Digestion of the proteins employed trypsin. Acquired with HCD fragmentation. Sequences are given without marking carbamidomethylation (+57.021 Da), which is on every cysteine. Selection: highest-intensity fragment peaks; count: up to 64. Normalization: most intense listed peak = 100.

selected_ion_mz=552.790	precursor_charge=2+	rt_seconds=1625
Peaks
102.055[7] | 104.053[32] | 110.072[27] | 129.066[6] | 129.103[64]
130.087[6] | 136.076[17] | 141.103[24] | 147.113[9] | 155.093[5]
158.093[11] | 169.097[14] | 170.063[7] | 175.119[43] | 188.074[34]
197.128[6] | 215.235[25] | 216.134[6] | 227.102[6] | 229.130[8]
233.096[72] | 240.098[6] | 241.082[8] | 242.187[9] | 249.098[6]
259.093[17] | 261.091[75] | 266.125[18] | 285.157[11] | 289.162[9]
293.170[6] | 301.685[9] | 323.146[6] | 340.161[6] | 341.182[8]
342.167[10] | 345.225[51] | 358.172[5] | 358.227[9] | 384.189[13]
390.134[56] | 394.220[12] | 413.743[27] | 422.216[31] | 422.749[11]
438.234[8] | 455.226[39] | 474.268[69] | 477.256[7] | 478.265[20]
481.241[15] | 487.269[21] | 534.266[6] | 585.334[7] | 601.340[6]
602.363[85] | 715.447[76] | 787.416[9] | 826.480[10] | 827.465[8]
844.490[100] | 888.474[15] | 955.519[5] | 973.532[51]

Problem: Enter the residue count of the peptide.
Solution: The peptide has 9 residues.

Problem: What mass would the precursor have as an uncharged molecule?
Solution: 1103.565 Da, which is the difference m/z − 1.00728 multiplied by 2.

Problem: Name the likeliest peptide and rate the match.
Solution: MEELKEGLR
Match probability: 99%

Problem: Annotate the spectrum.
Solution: 175.12 y_1 +R; 345.23 y_3 +GL; 474.27 y_4 +E; 602.36 y_5 +K; 301.69 y_5(2+); 715.45 y_6 +L; 358.23 y_6(2+); 844.49 y_7 +E; 422.75 y_7(2+); 973.53 y_8 +E; 487.27 y_8(2+); 261.09 b_2 +ME; 390.13 b_3 +E; 158.09 y_1-NH3; 585.33 y_5-NH3; 293.17 y_5-NH3(2+); 826.48 y_7-H2O; 827.47 y_7-NH3; 413.74 y_7-H2O(2+); 955.52 y_8-H2O; 478.27 y_8-H2O(2+); 233.10 a_2; 241.08 EE-H2O internal; 242.19 LK internal; 259.09 EE internal; 102.06 immonium E; 104.05 immonium M

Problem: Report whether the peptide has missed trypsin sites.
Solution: n = 1; after K5.

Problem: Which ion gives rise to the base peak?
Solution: The ion y_7 gives the peak at m/z 844.490; it corresponds to the last 7 residues (ELKEGLR), charge 1+.